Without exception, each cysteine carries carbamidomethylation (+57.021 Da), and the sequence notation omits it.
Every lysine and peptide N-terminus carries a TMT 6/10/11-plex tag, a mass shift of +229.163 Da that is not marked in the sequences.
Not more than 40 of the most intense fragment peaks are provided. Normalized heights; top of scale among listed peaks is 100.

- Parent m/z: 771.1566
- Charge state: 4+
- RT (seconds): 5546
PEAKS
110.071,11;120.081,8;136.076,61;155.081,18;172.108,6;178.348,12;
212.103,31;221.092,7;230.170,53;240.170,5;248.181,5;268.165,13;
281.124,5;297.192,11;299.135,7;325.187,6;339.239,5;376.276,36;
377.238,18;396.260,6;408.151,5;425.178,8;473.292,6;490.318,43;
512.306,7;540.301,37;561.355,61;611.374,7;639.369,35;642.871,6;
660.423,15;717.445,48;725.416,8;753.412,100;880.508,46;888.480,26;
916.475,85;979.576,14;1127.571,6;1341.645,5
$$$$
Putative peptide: FYVNYPNSGSVSAYGPGLVYGVANK (99%)
Modified residues: only the fixed ones; Elemental formula: C138[13C]8H215N31[15N]2O40; Precursor error: -1.3 ppm; Measured neutral mass: 3080.597 Da; Peptide ends: one end was not made by the enzyme
Annotation:
120.081 → imm(F)
136.076 → imm(Y)
155.081 → int(GP)
212.103 → int(PN)
221.092 → int(YG)
230.170 → whole tag
268.165 → int(PGL)
281.124 → int(PNS-H2O)
299.135 → int(PNS)
325.187 → int(GPGL)
376.276 → y1
377.238 → b1
473.292 → y2-NH3
490.318 → y2
512.306 → a2
540.301 → b2
561.355 → y3
611.374 → a3
639.369 → b3
660.423 → y4
717.445 → y5
725.416 → a4
753.412 → b4
880.508 → y6
888.480 → a5
916.475 → b5
979.576 → y7
1127.571 → b7

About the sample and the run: The study's record names Homo sapiens and Mus musculus. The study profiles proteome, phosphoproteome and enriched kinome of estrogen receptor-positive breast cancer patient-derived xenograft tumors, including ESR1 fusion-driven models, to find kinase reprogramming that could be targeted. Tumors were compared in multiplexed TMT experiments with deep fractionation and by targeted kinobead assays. Peptides were generated by digestion with trypsin. Spectra were recorded on LTQ Orbitrap using HCD fragmentation.